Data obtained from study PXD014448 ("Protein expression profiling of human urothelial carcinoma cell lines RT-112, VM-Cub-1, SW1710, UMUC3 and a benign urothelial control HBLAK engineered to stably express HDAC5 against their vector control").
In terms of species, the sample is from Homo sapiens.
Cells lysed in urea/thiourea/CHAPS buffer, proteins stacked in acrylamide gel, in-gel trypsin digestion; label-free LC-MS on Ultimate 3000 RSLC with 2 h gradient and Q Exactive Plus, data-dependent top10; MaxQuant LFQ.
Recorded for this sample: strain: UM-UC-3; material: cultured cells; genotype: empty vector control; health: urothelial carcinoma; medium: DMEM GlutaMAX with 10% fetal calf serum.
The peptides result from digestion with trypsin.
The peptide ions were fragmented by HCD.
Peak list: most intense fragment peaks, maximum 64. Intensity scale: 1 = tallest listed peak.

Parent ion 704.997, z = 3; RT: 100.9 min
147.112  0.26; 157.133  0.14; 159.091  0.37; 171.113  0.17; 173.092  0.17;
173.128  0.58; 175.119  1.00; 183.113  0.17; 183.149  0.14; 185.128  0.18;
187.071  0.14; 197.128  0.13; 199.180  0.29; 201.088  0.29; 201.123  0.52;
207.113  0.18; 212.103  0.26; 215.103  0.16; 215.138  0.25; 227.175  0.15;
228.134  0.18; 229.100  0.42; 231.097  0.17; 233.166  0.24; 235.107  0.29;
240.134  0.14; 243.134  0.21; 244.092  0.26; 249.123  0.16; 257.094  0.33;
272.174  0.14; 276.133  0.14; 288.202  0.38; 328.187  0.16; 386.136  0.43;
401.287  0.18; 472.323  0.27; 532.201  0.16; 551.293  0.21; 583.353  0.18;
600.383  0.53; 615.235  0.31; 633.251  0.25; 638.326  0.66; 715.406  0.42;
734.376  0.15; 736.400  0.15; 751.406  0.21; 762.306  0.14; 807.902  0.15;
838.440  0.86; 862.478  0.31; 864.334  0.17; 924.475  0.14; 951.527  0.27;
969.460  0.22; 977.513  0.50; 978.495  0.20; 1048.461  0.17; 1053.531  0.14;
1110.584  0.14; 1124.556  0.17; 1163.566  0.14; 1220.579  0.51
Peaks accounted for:
175.119  y1 +R
288.202  y2 +L
401.287  y3 +L
472.323  y4 +A
600.383  y5 +Q
715.406  y6 +D
862.478  y7 +F
977.513  y8 +D
1163.566  y10 +GE
1220.579  y11 +G
532.201  b5
633.251  b6 +T
583.353  y5-17
615.235  b6-18
762.306  b7-18
228.134  LGG internal
244.092  GGE internal
Possible identities: {"(+57.02)-STNGDTFLGGEDFDQALLR": 0.65}